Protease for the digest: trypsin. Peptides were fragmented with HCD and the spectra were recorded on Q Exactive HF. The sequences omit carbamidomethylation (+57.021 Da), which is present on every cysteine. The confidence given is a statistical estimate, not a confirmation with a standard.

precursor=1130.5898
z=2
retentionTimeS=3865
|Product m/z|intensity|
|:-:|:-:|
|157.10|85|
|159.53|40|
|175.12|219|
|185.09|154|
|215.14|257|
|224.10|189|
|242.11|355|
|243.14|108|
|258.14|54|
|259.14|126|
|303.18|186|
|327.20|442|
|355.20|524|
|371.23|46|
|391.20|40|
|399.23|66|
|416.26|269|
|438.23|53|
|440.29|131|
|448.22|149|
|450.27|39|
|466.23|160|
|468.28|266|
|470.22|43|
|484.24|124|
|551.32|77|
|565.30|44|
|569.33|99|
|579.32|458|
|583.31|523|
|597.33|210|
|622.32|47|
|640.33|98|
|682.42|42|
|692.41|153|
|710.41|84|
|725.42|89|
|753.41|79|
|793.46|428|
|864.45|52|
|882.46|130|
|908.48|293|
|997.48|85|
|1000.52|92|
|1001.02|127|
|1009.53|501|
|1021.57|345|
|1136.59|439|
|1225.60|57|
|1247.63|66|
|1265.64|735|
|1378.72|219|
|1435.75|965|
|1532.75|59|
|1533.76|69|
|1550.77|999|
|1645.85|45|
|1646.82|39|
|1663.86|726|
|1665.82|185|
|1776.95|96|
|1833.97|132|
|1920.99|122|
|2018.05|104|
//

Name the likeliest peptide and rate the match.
{"ELPSGLLDGLEDLDTLYLQR": "secure"}

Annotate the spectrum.
157.10 = internal-PS-CO, 175.12 = y1, 185.09 = internal-PS, 215.14 = a2, 224.10 = internal-PSG-H2O, 242.11 = internal-PSG, 243.14 = b2, 258.14 = internal-SGL, 303.18 = y2, 355.20 = internal-LPSG, 371.23 = internal-SGLL, 399.23 = internal-GLLD, 416.26 = y3, 466.23 = b5-H2O, 468.28 = internal-PSGLL, 484.24 = b5, 569.33 = a6, 579.32 = y4, 583.31 = internal-PSGLLD, 597.33 = b6, 682.42 = a7, 692.41 = y5, 710.41 = b7, 793.46 = y6, 864.45 = b9-H2O, 882.46 = b9, 908.48 = y7, 1000.52 = y18-H2O²⁺, 1001.02 = y18-NH3²⁺, 1009.53 = y18²⁺, 1021.57 = y8, 1136.59 = y9, 1247.63 = y10-H2O, 1265.64 = y10, 1378.72 = y11, 1435.75 = y12, 1532.75 = y13-H2O, 1533.76 = y13-NH3, 1550.77 = y13, 1645.85 = y14-H2O, 1646.82 = y14-NH3, 1663.86 = y14, 1776.95 = y15, 1833.97 = y16, 1920.99 = y17, 2018.05 = y18

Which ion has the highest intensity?
m/z 1550.77 is labelled y13, which refers to the last 13 residues (DGLEDLDTLYLQR), charge 1+.

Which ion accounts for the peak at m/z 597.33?
m/z 597.33, ion b6, the first 6 residues (ELPSGL), charge 1+.

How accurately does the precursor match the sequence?
theoretical_mz=1130.5890; error=+0.7 ppm.